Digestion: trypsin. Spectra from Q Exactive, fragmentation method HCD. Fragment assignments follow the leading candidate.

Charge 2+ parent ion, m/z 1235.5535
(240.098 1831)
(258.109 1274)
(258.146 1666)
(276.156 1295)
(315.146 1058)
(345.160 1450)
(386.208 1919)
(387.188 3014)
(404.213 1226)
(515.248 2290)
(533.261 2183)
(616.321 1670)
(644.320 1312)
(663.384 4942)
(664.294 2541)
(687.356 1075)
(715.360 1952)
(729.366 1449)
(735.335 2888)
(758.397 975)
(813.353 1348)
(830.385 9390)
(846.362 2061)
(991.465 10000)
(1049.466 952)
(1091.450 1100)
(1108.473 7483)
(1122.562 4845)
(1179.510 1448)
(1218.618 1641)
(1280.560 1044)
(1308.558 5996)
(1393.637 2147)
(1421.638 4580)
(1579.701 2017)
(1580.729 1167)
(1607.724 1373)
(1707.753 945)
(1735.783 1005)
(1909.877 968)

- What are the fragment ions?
  - 276.156: y(2) +EK
- 404.213: y(3) +Q
- 533.261: y(4) +E
- 664.294: y(5) +M
- 735.335: y(6) +A
- 1049.466: y(8) +WQ
- 644.320: b(5)
- 715.360: b(6) +A
- 830.385: b(7) +D
- 1108.473: b(9) +YD
- 1179.510: b(10) +A
- 1308.558: b(11) +E
- 1421.638: b(12) +L
- 1607.724: b(13) +W
- 1735.783: b(14) +Q
- 258.146: y(2)-H2O
- 386.208: y(3)-H2O
- 387.188: y(3)-NH3
- 515.248: y(4)-H2O
- 846.362: y(7)-NH3
- 813.353: b(7)-NH3
- 1091.450: b(9)-NH3
- 616.321: a(5)
- 1280.560: a(11)
- 1393.637: a(12)
- 240.098: int. EQ-H2O
- 258.109: int. EQ
- 315.146: int. WQ

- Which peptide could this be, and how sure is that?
  REMNIADYDAELWQAMEQEK
Assignment confidence: 0.99
Alternatives: none

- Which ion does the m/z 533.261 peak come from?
  The ion observed at m/z 533.261 is y(4). It represents the last 4 residues (EQEK), charge 1+.

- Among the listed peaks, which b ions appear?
  b5, b6, b7, b9, b10, b11, b12, b13 and b14.

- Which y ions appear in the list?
  y2, y3, y4, y5, y6 and y8.